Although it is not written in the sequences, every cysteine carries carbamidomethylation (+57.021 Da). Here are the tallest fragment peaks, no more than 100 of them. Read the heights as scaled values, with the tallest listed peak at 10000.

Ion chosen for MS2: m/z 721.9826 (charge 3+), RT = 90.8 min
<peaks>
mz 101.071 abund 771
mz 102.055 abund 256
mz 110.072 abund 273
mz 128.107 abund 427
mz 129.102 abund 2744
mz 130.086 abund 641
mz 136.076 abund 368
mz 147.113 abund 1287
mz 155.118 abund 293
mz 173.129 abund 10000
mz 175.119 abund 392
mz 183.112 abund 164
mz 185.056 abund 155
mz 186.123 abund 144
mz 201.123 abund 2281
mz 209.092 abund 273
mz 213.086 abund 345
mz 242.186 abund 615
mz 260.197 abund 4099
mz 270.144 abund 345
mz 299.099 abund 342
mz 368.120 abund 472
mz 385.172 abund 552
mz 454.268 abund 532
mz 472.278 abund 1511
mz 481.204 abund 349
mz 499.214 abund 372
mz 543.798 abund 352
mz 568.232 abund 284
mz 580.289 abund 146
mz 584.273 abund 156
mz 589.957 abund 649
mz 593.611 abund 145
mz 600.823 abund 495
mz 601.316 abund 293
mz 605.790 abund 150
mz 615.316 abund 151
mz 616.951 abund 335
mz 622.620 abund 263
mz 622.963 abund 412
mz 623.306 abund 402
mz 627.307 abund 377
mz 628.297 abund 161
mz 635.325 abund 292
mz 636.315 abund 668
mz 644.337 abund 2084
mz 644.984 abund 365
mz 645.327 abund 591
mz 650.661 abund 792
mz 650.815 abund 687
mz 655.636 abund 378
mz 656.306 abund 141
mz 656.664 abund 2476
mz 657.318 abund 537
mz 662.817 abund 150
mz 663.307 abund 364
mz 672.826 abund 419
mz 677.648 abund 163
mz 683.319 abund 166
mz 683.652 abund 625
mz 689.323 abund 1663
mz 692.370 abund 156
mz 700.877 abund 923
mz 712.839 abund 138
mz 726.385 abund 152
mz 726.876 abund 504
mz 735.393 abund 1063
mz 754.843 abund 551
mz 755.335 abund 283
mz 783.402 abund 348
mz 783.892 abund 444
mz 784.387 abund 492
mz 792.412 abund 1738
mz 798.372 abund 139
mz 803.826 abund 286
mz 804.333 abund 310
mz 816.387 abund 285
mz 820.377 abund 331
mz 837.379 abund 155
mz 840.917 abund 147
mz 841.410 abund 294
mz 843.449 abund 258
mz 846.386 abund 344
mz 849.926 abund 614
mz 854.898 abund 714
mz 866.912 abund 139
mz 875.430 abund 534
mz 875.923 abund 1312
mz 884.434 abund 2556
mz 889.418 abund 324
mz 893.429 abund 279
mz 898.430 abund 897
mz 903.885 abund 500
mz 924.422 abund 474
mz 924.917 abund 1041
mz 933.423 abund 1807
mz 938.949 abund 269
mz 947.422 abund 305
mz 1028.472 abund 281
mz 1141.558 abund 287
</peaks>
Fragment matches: 147.11 y1 +K | 260.20 y2 +L | 472.28 y4 +PD | 843.45 y8 | 543.80 y10++ +SR | 600.82 y11++ +N | 644.34 y12++ +S | 700.88 y13++ +L | 784.39 y14++ +S[Phospho] | 841.41 y15++ +N | 201.12 b2 +TV | 368.12 b3 +S[Phospho] | 129.10 y1-H2O | 130.09 y1-NH3 | 242.19 y2-H2O | 454.27 y4-H2O | 635.33 y12-H2O++ | 692.37 y13-NH3++ | 735.39 y14-H3PO4++ | 792.41 y15-H3PO4++ | 849.93 y16-H3PO4++ | 933.42 y17-H3PO4++ | 183.11 b2-H2O | 270.14 b3-H3PO4 | 385.17 b4-H3PO4 | 499.21 b5-H3PO4 | 903.89 b17-H3PO4++ | 173.13 a2 | 689.32 precursor-H3PO4+++ | 186.12 int GK | 213.09 int PD | 102.06 Imm-E
Plausible peptides:
  TVS[Phospho]DNS[Phospho]LSNSRGEGKPDLK 98%
Mods: phosphorylation on S3 and phosphorylation on S6
Elemental formula: C81H140N26O39P2
Monoisotopic mass: 2162.9246 Da
Mass error: +0.6 ppm
Share of listed intensity explained: 57%
Bonds covered: 12 of 18
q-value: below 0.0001
Organism: Homo sapiens
Neutral mass: 2162.926 Da
Residues the ladder does not order: T1-V2, S10-R11, G12-K15, P16-D17

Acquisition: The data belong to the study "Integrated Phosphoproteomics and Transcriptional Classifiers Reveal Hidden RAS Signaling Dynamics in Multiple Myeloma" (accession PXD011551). The sample comes from Homo sapiens. Experimental condition: health: multiple myeloma; strain: MM.1S; extract: phosphopeptide enrichment (Fe3+-IMAC). Protease for the digest: trypsin. Measured on Q Exactive Plus (HCD).